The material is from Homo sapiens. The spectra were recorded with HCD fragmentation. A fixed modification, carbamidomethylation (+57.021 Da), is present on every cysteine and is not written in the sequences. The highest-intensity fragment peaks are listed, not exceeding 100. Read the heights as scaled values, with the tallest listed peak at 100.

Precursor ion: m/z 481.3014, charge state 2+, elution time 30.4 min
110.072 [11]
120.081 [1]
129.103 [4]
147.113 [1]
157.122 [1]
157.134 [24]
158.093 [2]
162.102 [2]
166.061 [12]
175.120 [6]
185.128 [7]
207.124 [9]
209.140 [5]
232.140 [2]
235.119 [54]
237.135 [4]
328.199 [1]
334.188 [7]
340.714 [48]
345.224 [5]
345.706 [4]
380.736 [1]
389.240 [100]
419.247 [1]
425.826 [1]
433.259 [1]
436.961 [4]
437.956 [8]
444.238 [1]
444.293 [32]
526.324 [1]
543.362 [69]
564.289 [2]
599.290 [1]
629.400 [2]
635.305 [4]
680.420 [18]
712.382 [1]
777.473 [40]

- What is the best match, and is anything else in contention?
  AIPHVVLGR (prob. 99%)

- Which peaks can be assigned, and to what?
  110.072	H immonium
157.134	a2
158.093	y1-NH3
175.120	y1
185.128	b2
207.124	PH-CO internal
209.140	HV-CO internal
232.140	y2
235.119	PH internal
237.135	HV internal
328.199	y3-NH3
334.188	PHV internal
340.714	y6^2
345.224	y3
389.240	y7^2
433.259	PHVV internal
444.293	y4
543.362	y5
680.420	y6
777.473	y7

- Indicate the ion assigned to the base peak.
  m/z 389.240 is y7^2: the last 7 residues (PHVVLGR), charge 2+.